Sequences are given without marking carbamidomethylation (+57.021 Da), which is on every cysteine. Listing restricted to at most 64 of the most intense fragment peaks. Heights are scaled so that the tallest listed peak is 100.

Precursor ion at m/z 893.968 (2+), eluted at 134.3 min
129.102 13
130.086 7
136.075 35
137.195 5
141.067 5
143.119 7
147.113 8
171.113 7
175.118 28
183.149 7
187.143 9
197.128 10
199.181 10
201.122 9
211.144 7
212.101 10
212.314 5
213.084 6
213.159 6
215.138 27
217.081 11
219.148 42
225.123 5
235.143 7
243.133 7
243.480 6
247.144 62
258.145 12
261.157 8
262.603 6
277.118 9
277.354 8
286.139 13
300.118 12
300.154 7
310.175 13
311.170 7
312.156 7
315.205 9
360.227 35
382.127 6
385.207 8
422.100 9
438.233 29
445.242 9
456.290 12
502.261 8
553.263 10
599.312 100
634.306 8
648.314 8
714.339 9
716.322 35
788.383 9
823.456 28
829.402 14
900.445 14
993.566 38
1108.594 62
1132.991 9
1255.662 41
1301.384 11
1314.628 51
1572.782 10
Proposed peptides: {"VFLLGEEVALYDGAYK": "99%"}
Mods: none
Backbone bonds with an ion: 10 of 15
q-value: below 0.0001
Order taken from the database: V1-F2, G5-V8, G13-A14
Fragment assignments:
129.102  y1-18
130.086  y1-17
136.075  imm Y
147.113  y1
219.148  a2
247.144  b2
300.154  internal-LGE
310.175  y2
360.227  b3
438.233  y4
553.263  y5
716.322  y6
829.402  y7
900.445  y8
1314.628  y12

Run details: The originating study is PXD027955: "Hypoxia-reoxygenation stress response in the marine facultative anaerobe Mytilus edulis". The sample was prepared from Mytilus edulis. Recorded for this sample: material: digestive gland mitochondria; extract: phosphoprotein enrichment; treatment: normoxic control. The peptides result from digestion with trypsin. The measurements were made on Q Exactive.